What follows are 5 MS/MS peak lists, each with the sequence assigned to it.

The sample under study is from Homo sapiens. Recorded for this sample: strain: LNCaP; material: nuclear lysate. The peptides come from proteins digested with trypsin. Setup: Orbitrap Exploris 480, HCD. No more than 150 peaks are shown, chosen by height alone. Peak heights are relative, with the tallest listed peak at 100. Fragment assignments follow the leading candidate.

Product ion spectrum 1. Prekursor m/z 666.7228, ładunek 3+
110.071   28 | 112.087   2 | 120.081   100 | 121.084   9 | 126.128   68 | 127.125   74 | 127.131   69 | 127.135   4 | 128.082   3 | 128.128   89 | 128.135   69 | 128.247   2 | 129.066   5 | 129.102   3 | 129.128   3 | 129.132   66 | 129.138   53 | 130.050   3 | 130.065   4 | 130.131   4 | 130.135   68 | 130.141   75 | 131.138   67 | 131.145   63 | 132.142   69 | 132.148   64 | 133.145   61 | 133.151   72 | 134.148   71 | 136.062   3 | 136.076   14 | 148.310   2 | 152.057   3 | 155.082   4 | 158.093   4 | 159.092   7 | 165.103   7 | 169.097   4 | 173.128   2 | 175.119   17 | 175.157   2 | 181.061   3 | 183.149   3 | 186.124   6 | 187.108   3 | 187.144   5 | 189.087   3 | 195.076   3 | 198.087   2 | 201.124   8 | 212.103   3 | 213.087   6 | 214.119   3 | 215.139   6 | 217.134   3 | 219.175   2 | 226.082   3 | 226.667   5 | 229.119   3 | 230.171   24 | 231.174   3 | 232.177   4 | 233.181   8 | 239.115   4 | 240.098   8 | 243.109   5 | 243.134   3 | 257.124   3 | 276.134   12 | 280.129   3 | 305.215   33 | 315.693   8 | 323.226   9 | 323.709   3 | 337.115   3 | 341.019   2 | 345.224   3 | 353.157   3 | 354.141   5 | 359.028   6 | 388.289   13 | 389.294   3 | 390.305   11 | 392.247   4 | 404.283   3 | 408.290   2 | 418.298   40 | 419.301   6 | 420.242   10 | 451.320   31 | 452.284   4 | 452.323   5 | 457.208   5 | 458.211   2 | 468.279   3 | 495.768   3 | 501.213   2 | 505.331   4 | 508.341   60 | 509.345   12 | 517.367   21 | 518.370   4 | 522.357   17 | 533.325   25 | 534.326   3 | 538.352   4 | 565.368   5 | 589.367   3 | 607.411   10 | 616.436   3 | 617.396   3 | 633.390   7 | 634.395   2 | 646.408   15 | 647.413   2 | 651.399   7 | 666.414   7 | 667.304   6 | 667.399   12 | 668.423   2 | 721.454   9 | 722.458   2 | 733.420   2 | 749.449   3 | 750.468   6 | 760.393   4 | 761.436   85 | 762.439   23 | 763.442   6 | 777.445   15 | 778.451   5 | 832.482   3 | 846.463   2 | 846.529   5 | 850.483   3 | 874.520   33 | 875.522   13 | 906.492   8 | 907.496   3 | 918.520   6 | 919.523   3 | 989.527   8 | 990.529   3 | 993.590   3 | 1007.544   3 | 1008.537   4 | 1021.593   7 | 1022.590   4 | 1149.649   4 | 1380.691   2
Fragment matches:
- F immonium, 120.081
- tag reporter, 128.128
- b4, 761.436
- tag reporter, 130.141
- tag reporter, 127.125
- tag reporter, 133.151
- tag reporter, 134.148
- tag reporter, 127.131
- tag reporter, 132.142
- tag reporter, 128.135
- tag reporter, 126.128
- tag reporter, 130.135
- tag reporter, 131.138
- tag reporter, 129.132
- tag reporter, 132.148
- tag reporter, 131.145
- tag reporter, 133.145
- y2, 508.341
- tag reporter, 129.138
- b1, 418.298
- b5, 874.520
- cleaved tag, 305.215
- y1, 451.320
- b4 13C, 762.439
- b2, 517.367
- b3, 646.408
- b5 13C, 875.522
- internal FQ, 276.134
- y2 13C, 509.345
- a1, 390.305
- y3, 607.411
- F immonium 13C, 121.084
- y4, 721.454
- internal VE-CO, 201.124
- b6, 1021.593
- internal NV-CO, 186.124
- b4 13C2, 763.442
- b1 13C, 419.301
- internal QN, 243.109
- y1 13C, 452.323
- a5, 846.529
- b2 13C, 518.370
- tag reporter, 130.131
- b7, 1149.649
- tag reporter, 127.135
- b6 13C, 1022.590
- internal VE, 229.119
- tag reporter, 129.128
- internal QQ, 257.124
- internal NV, 214.119
- a6, 993.590
- y5-NH3, 832.482
- y4 13C, 722.458
- b3 13C, 647.413
ID: [+304.2071]-LVEDIFQQNVGK[+304.2071]
Certainty: confident, 99%
Calculated monoisotopic mass: 1997.1443 Da
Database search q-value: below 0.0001
Species: Homo sapiens

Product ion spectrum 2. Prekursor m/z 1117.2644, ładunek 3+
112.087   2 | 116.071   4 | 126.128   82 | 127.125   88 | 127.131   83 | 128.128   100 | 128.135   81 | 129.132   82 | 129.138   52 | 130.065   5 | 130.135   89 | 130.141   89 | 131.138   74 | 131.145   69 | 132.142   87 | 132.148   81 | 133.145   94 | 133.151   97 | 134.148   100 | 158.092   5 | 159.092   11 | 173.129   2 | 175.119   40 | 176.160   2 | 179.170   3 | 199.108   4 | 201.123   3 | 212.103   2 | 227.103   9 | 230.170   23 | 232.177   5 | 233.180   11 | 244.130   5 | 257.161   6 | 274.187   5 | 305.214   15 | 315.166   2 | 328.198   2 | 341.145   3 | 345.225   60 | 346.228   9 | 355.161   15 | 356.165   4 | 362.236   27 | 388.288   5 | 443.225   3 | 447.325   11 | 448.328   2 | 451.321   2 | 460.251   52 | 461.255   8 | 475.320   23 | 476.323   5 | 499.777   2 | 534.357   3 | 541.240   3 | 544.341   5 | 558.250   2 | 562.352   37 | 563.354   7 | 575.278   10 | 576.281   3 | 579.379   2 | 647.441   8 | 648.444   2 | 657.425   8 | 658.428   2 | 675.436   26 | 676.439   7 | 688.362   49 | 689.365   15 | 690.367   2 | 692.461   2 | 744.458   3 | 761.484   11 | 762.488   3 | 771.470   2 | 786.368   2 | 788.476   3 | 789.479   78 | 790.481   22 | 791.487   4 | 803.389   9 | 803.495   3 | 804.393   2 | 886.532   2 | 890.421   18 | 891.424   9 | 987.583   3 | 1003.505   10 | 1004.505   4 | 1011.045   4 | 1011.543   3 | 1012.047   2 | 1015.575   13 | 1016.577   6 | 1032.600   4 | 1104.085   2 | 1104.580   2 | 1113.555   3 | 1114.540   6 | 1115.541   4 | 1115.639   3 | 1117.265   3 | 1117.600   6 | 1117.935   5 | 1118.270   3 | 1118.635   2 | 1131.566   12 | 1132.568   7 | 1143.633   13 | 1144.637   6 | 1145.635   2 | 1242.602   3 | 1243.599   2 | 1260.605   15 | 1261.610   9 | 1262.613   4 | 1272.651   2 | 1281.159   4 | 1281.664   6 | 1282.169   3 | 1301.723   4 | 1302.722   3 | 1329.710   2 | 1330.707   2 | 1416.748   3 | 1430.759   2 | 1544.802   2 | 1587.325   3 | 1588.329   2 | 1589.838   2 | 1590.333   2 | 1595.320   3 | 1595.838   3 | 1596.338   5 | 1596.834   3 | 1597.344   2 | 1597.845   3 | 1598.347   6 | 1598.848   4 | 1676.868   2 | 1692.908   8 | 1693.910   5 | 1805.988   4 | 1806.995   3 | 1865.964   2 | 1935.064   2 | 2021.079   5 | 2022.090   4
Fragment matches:
- tag reporter, 134.148
- tag reporter, 128.128
- tag reporter, 133.151
- tag reporter, 133.145
- tag reporter, 130.135
- tag reporter, 130.141
- tag reporter, 127.125
- tag reporter, 132.142
- tag reporter, 127.131
- tag reporter, 126.128
- tag reporter, 129.132
- tag reporter, 128.135
- tag reporter, 132.148
- b5, 789.479
- tag reporter, 131.138
- tag reporter, 131.145
- y3, 345.225
- tag reporter, 129.138
- y4, 460.251
- y6, 688.362
- y1, 175.119
- b3, 562.352
- b1, 362.236
- b4, 675.436
- b2, 475.320
- b5 13C, 790.481
- y8, 890.421
- y6 13C, 689.365
- y11, 1260.605
- internal PEQ, 355.161
- cleaved tag, 305.214
- b7, 1015.575
- b8, 1143.633
- y10, 1131.566
- a2, 447.325
- W immonium, 159.092
- a5, 761.484
- y9, 1003.505
- y5, 575.278
- y8 13C, 891.424
- y3 13C, 346.228
- y11 13C, 1261.610
- internal PE, 227.103
- y7, 803.389
- a4, 647.441
- b4-H2O, 657.425
- y12, 1692.908
- y4 13C, 461.255
- y10 13C, 1132.568
- b4 13C, 676.439
- b3 13C, 563.354
- y19++ 13C, 1281.664
- y10-NH3, 1114.540
- y2-NH3, 257.161
- b8 13C, 1144.637
- b7 13C, 1016.577
- precursor+++ 13C, 1117.600
- precursor+++ 13C2, 1117.935
- y15, 2021.079
- y2, 274.187
- b2 13C, 476.323
- y12 13C, 1693.910
- y1-NH3, 158.092
- b3-H2O, 544.341
- y11 13C2, 1262.613
- a9, 1301.723
- y15 13C, 2022.090
- y15++, 1011.045
- internal PE-CO, 199.108
- internal PEQ 13C, 356.165
- b5 13C2, 791.487
- y13, 1805.988
- y19++, 1281.159
- y10-NH3 13C, 1115.541
- y9 13C, 1004.505
- y11-H2O, 1242.602
- a7, 987.583
- a5 13C, 762.488
- y13 13C, 1806.995
- internal IS, 201.123
- precursor+++, 1117.265
- y19++ 13C2, 1282.169
- y4-NH3, 443.225
- precursor+++ 13C3, 1118.270
- y15++ 13C, 1011.543
- y5 13C, 576.281
- a9 13C, 1302.722
- b10, 1416.748
- a8, 1115.639
- internal NPE, 341.145
- internal QLK[+304.2071]E, 803.495
- y10-H2O, 1113.555
- internal PEQW, 541.240
- a3, 534.357
- y7 13C, 804.393
- b6, 886.532
- y3-NH3, 328.198
- y11-H2O 13C, 1243.599
- a4 13C, 648.444
- y7-NH3, 786.368
- y6 13C2, 690.367
- b9 13C, 1330.707
- internal IS-CO, 173.129
- b9, 1329.710
- y16++ 13C, 1104.580
- b5-H2O, 771.470
- y16++, 1104.085
- y19-NH3++, 1272.651
- b4-H2O 13C, 658.428
- b8 13C2, 1145.635
- internal SLN, 315.166
- y5-NH3, 558.250
- b11, 1544.802
- internal NP, 212.103
- R-NH3 immonium, 112.087
- y15++ 13C2, 1012.047
- a2 13C, 448.328
ID: [+304.2071]-GISLNPEQWSQLK[+304.2071]EQISDIDDAVR
Certainty: confident, 99%
Calculated monoisotopic mass: 3348.7811 Da
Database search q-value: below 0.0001
Species: Homo sapiens

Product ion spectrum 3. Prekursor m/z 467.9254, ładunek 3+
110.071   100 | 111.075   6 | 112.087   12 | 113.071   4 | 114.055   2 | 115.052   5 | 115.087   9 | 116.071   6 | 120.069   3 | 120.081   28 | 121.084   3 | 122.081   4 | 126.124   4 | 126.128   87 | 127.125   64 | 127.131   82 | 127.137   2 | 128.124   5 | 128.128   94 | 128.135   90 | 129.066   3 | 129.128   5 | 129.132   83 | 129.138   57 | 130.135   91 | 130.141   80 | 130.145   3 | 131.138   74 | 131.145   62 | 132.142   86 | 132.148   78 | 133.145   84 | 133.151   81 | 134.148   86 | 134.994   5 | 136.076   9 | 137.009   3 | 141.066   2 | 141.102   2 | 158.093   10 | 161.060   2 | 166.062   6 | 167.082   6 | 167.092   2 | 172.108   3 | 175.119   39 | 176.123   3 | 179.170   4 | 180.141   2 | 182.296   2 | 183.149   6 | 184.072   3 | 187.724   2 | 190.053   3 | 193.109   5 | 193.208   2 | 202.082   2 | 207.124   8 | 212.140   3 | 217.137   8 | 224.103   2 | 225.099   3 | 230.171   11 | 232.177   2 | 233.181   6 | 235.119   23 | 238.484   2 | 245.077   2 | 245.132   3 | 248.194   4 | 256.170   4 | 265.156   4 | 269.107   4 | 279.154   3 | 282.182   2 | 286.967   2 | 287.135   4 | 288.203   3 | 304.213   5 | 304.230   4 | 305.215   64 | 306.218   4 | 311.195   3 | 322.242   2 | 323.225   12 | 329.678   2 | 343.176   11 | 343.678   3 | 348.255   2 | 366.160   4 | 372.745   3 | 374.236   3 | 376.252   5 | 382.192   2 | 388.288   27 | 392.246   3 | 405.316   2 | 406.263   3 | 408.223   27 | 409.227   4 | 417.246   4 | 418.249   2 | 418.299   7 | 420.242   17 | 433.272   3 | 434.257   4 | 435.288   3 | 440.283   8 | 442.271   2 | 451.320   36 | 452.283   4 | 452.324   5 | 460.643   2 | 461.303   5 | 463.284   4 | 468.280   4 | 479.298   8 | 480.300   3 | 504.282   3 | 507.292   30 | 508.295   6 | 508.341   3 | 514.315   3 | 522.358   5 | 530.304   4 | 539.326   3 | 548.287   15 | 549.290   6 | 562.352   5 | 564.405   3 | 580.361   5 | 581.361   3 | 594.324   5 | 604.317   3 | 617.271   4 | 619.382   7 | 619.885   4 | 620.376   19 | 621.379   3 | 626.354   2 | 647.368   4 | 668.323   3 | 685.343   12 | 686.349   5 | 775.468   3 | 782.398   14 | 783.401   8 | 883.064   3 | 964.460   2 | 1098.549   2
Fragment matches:
- H immonium, 110.071
- tag reporter, 128.128
- tag reporter, 130.135
- tag reporter, 128.135
- tag reporter, 126.128
- tag reporter, 134.148
- tag reporter, 132.142
- tag reporter, 133.145
- tag reporter, 129.132
- tag reporter, 127.131
- tag reporter, 133.151
- tag reporter, 130.141
- tag reporter, 132.148
- tag reporter, 131.138
- cleaved tag, 305.215
- tag reporter, 127.125
- tag reporter, 131.145
- tag reporter, 129.138
- y1, 175.119
- b2, 507.292
- b1, 408.223
- b3, 620.376
- y4, 548.287
- y6, 782.398
- y5, 685.343
- R-NH3 immonium, 112.087
- y5++, 343.176
- y1-NH3, 158.093
- a2, 479.298
- y6 13C, 783.401
- y4 13C, 549.290
- H immonium 13C, 111.075
- b2 13C, 508.295
- y5 13C, 686.349
- tag reporter, 129.128
- tag reporter, 128.124
- cleaved tag 13C, 306.218
- tag reporter, 126.124
- internal PHM, 366.160
- y3, 417.246
- y2-NH3, 287.135
- b1 13C, 409.227
- y1 13C, 176.123
- tag reporter, 130.145
- y5-NH3, 668.323
- a2 13C, 480.300
- b3 13C, 621.379
- y5++ 13C, 343.678
- internal HMI, 382.192
- tag reporter, 127.137
- y3 13C, 418.249
ID: [+304.2071]-CVLPHMIER
Certainty: confident, 99%
Calculated monoisotopic mass: 1400.7593 Da
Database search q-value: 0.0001
Species: Homo sapiens

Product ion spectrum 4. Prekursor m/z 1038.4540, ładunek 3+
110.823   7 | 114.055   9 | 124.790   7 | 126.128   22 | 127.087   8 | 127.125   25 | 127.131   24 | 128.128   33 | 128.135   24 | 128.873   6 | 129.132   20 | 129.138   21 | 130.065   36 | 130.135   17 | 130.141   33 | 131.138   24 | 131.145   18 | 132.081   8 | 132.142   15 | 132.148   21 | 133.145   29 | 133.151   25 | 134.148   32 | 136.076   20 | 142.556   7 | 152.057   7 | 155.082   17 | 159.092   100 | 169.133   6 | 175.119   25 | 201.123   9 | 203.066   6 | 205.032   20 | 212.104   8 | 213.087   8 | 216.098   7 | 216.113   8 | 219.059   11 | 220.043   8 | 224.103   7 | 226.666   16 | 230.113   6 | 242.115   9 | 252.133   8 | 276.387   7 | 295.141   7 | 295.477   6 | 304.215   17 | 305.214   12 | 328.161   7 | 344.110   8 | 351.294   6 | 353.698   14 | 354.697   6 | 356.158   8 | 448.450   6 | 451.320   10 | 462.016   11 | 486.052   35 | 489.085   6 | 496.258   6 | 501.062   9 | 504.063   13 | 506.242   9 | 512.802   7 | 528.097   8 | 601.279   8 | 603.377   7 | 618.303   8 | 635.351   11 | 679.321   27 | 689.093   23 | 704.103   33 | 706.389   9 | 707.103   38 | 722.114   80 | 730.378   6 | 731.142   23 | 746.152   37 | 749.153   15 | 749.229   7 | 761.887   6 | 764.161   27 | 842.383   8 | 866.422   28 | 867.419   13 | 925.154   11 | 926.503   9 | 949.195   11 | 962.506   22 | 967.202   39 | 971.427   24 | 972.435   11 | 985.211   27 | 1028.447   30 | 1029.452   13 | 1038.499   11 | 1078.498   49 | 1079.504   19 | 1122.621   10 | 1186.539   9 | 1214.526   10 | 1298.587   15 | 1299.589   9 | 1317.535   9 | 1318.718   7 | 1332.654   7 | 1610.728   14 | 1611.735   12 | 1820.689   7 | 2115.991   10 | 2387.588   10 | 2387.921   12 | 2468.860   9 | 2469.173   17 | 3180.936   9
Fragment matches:
- W immonium, 159.092
- y9, 1078.498
- tag reporter, 128.128
- tag reporter, 130.141
- tag reporter, 134.148
- b7, 1028.447
- tag reporter, 133.145
- y7, 866.422
- b4, 679.321
- tag reporter, 127.125
- y1, 175.119
- tag reporter, 133.151
- b6, 971.427
- tag reporter, 131.138
- tag reporter, 127.131
- tag reporter, 128.135
- tag reporter, 126.128
- tag reporter, 132.148
- tag reporter, 129.138
- Y immonium, 136.076
- tag reporter, 129.132
- y9 13C, 1079.504
- tag reporter, 131.145
- tag reporter, 130.135
- y11, 1298.587
- tag reporter, 132.142
- y15, 1610.728
- b7 13C, 1029.452
- y7 13C, 867.419
- cleaved tag, 305.214
- y15 13C, 1611.735
- b6 13C, 972.435
- b8, 1214.526
- internal PGS, 242.115
- y11 13C, 1299.589
- b9, 1317.535
- a8, 1186.539
- y5, 618.303
- b5, 842.383
- y5-NH3, 601.279
- internal PGS-H2O, 224.103
- internal GSA, 216.098
ID: [+304.2071]-DGSDYEGWCWPGSAGYPDFTNPTMR
Certainty: confident, 99%
Calculated monoisotopic mass: 3112.3292 Da
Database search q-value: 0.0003
Species: Homo sapiens

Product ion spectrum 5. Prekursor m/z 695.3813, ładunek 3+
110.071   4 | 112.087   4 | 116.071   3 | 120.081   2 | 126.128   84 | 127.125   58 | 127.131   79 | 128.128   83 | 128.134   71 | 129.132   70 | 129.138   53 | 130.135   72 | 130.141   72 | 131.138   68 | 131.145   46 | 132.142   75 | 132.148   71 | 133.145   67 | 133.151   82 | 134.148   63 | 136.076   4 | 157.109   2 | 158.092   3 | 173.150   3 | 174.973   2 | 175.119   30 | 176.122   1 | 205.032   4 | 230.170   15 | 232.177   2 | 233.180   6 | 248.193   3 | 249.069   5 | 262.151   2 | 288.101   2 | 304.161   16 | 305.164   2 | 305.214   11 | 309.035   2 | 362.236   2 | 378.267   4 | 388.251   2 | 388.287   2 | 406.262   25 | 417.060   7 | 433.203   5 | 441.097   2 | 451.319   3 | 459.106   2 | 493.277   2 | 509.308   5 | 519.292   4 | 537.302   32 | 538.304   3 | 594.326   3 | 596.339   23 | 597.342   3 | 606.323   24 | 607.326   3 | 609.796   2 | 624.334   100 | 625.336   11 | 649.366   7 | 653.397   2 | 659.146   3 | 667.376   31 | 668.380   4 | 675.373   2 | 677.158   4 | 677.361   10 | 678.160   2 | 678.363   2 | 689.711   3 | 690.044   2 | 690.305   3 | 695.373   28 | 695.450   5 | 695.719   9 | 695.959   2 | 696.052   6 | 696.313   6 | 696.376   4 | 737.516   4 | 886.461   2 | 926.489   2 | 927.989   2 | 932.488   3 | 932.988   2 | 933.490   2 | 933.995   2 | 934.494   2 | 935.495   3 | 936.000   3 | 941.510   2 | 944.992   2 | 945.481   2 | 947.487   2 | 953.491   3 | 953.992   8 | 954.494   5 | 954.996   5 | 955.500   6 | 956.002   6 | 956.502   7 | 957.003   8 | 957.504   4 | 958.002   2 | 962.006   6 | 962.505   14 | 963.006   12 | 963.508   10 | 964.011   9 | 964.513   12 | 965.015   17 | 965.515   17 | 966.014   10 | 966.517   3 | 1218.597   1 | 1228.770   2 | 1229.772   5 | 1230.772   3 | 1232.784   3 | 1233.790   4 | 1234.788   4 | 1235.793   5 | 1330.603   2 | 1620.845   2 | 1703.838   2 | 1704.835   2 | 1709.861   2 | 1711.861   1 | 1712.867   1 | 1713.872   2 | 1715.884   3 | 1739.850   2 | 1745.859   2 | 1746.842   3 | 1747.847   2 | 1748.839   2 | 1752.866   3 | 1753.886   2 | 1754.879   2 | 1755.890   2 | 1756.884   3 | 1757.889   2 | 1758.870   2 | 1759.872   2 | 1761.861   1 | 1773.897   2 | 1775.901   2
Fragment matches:
- tag reporter, 126.128
- tag reporter, 128.128
- tag reporter, 133.151
- tag reporter, 127.131
- tag reporter, 132.142
- tag reporter, 130.135
- tag reporter, 130.141
- tag reporter, 132.148
- tag reporter, 128.134
- tag reporter, 129.132
- tag reporter, 131.138
- tag reporter, 133.145
- tag reporter, 134.148
- tag reporter, 127.125
- tag reporter, 129.138
- tag reporter, 131.145
- y1, 175.119
- y2, 304.161
- cleaved tag, 305.214
- y3, 433.203
- R-NH3 immonium, 112.087
- b1, 737.516
- precursor-NH3+++, 689.711
- y1-NH3, 158.092
- y5, 690.305
- y9++, 609.796
- y2 13C, 305.164
- y10-NH3, 1330.603
- precursor-NH3+++ 13C, 690.044
- y1-H2O, 157.109
- y1 13C, 176.122
- y9, 1218.597
ID: [+304.2071]-K[+304.2071]EMQLRQEEER
Certainty: fairly confident, 90%
Calculated monoisotopic mass: 2083.1341 Da
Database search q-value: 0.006
Species: Homo sapiens